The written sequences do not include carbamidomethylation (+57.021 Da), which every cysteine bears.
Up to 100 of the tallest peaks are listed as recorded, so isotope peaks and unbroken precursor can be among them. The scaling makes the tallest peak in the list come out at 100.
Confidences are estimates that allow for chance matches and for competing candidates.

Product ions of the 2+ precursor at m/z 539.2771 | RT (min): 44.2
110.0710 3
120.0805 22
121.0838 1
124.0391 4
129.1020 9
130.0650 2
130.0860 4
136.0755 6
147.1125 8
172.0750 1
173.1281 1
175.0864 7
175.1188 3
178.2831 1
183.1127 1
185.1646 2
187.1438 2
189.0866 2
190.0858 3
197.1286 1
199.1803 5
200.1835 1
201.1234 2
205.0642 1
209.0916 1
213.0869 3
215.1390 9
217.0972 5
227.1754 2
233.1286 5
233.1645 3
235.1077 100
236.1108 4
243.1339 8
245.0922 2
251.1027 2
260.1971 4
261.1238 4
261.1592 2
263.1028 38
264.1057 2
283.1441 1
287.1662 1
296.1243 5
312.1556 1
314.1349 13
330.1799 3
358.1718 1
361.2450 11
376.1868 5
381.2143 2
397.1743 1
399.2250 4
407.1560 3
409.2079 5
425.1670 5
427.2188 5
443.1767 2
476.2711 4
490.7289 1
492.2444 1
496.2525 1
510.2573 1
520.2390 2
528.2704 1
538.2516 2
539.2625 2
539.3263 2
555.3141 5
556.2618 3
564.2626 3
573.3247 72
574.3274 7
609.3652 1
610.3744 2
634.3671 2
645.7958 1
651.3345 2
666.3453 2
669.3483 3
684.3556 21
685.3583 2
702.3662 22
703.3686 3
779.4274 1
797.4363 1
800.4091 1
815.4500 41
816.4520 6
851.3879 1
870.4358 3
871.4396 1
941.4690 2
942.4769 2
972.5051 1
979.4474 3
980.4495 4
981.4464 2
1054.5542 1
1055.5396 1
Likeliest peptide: DFLEPDTIK (prob. 0.85); else DFLEPDTLK (prob. 0.15)
The sequence fits with Ile and with Leu.
Chemical formula: C49H76N10O17 | Share of listed intensity explained: 76% | Precursor neutral mass: 1076.540 Da
Peak identities, assuming the first: F immonium = 120.0805, F immonium isotope = 121.0838, y1-H2O = 129.1020, y1-NH3 = 130.0860, y1 = 147.1125, internal TI-CO = 187.1438, internal TI-H2O = 197.1286, internal PD = 213.0869, internal TI = 215.1390, internal FL-CO = 233.1645, a2 = 235.1077, a2 isotope = 236.1108, internal LE = 243.1339, b2-H2O = 245.0922, y2 = 260.1971, internal FL = 261.1592, b2 = 263.1028, b2 isotope = 264.1057, y5 2+ = 287.1662, internal PDT-H2O = 296.1243, internal PDT = 314.1349, b3-H2O = 358.1718, y3 = 361.2450, b3 = 376.1868, y7-H2O 2+ = 399.2250, internal PDTI = 427.2188, internal EPDT = 443.1767, y4 = 476.2711, y5-H2O = 555.3141, y5 = 573.3247, y5 isotope = 574.3274, y6-H2O = 684.3556, y6-H2O isotope = 685.3583, y6 = 702.3662, y6 isotope = 703.3686, y7-H2O = 797.4363, y7 = 815.4500, y7 isotope = 816.4520

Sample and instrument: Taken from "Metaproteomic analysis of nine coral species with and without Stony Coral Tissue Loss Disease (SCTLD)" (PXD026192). Metaproteomic survey of the coral holobiont in nine reef-building coral species sampled as apparently healthy colonies or colonies with Stony Coral Tissue Loss Disease (SCTLD), to find molecular traits of disease progression shared across species. The runs here cover six species. Conditions of this sample: organism: Dichocoenia stokesii; material: coral nubbin (tissue with skeleton). Digestion of the proteins employed trypsin. The instrument in this experiment was Orbitrap Fusion Lumos.